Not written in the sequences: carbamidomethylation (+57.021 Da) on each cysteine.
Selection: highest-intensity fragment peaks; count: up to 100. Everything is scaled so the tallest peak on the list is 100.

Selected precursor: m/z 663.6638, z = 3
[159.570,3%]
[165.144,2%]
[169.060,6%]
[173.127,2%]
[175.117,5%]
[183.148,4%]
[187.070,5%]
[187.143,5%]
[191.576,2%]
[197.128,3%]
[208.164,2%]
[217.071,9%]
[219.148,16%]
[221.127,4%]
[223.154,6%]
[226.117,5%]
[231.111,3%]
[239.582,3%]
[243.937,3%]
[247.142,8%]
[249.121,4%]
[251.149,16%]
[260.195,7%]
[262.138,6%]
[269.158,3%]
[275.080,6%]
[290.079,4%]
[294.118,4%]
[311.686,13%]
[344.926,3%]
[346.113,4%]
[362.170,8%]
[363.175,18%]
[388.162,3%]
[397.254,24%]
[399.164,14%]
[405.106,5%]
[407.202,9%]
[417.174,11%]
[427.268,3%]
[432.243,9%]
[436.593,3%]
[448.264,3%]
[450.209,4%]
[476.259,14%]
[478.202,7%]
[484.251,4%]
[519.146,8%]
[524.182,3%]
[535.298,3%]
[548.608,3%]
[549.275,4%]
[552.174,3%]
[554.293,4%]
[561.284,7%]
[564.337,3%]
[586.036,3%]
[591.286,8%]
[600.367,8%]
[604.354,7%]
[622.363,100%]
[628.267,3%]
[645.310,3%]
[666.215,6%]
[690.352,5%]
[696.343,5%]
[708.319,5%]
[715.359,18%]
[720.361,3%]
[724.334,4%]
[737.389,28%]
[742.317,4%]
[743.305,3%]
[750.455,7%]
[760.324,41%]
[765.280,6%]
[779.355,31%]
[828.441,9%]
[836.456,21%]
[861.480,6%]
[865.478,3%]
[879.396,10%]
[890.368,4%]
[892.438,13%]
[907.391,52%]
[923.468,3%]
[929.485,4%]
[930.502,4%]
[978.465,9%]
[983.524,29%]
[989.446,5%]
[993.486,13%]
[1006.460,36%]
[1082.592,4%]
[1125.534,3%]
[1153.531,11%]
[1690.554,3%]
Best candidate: KINCEDFVFVDPQHLK (high, 99%)
Elemental formula: C90H137N23O26S
Precursor mass error: -6.5 ppm
Explained intensity: 61%
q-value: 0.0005
Source protein: Uncharacterized protein (Fjoh_1443, A5FJZ0)
Measured neutral mass: 1987.970 Da
Peptide ends: one end was not made by the enzyme
Fragment matches: 219.15 internal-FV-CO, 223.15 internal-HL-CO, 226.12 internal-PQ, 247.14 internal-FV, 251.15 internal-HL, 260.20 y2, 275.08 internal-NC, 290.08 internal-CE, 311.69 y5++, 362.17 internal-DFV, 363.18 internal-PQH, 388.16 internal-INC, 397.25 y3, 405.11 internal-CED, 476.26 internal-PQHL, 478.20 internal-DPQH, 519.15 internal-NCED, 552.17 internal-CEDF, 622.36 y5, 628.27 b5-NH3, 720.36 y6-NH3, 724.33 b12-NH3++, 737.39 y6, 742.32 b6-H2O, 743.31 b6-NH3, 760.32 b6, 836.46 y7, 879.40 a7, 890.37 b7-NH3, 907.39 b7, 978.47 a8, 983.52 y8, 1006.46 b8, 1082.59 y9, 1125.53 a9, 1153.53 b9

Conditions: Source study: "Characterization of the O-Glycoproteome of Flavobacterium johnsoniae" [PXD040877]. Species: Flavobacterium johnsoniae UW101. The sample: strain: UW101; material: soluble fraction; extract: SDS-PAGE gel bands, trypsin digest. The protease here was trypsin. Mass spectrometer used: Orbitrap Fusion Lumos.